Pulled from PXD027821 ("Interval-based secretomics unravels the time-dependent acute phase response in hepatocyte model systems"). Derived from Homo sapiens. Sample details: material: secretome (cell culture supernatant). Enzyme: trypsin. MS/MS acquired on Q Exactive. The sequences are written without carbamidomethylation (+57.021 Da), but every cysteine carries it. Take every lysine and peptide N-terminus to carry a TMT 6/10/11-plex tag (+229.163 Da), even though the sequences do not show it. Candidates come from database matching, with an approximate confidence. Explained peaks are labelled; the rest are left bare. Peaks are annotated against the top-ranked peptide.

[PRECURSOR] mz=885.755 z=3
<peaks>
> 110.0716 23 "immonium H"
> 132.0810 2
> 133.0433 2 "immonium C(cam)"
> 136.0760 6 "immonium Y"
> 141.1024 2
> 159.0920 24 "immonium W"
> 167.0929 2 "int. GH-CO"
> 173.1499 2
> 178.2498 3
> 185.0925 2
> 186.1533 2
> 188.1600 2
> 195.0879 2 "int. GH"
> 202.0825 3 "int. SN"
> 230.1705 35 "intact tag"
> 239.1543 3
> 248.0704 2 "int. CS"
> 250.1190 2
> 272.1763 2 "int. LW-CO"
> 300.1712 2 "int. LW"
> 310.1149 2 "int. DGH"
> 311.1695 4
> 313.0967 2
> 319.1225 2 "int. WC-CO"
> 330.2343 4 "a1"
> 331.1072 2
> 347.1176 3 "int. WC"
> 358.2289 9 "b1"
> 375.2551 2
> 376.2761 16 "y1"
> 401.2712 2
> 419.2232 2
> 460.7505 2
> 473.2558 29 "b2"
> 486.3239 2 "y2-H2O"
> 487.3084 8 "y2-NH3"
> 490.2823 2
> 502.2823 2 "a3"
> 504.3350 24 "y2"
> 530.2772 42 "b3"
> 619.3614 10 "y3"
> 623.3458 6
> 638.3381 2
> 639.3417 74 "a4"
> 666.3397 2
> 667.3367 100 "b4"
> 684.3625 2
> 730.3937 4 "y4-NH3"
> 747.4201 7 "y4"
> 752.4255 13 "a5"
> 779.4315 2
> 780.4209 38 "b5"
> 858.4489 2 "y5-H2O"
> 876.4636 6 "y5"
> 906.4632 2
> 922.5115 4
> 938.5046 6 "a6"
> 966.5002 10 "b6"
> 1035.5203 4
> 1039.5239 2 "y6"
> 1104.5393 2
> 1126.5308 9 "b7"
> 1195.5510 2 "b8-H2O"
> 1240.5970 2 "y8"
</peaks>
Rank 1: QDGHLWCSTTSNYEQDQK
Estimated confidence: very strong, 99%
Monoisotopic mass: 2654.2437 Da | Cleavages seen: 14 of 17 | Protein match: Fibronectin (FN1, P02751) | Location: 380-397 | Observed mass: 2654.243 Da